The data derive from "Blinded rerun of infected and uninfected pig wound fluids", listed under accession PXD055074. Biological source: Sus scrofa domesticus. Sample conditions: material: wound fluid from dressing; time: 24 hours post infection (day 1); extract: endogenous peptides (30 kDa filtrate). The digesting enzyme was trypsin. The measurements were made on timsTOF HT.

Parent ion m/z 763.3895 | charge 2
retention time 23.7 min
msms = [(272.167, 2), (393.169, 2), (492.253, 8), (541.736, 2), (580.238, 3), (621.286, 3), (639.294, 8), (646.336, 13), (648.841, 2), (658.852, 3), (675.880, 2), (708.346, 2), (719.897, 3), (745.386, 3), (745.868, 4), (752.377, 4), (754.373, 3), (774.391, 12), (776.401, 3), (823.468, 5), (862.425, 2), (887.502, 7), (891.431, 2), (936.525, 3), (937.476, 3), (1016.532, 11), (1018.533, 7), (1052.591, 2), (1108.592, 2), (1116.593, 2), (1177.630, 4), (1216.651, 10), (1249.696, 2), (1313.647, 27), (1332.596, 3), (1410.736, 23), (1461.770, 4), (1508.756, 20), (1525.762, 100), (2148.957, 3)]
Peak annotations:
y(2): 272.167
b(4)-H2O: 393.169
b(5)-H2O: 492.253
b(6)-H2O: 621.286
b(6): 639.294
y(6): 646.336
y(12)-NH3²⁺: 648.841
b(7): 752.377
parent-H2O²⁺: 754.373
y(7): 774.391
y(8)-CH4SO: 823.468
b(8)-H2O: 862.425
y(8): 887.502
b(9): 937.476
y(9): 1016.532
y(11): 1216.651
y(12)-CH4SO: 1249.696
y(12): 1313.647
y(13): 1410.736
parent: 1525.762
ID: DPPTVELQGGLM[Oxidation]PR
Estimated probability: 98%
Modified residues: oxidation on M12
Calculated mass: 1524.7606 Da
Backbone bonds with an ion: 9 of 13
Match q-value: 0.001
Neutral mass: 1524.764 Da
Residues whose order the peaks leave open: T4-V5, G10-M12, P13-R14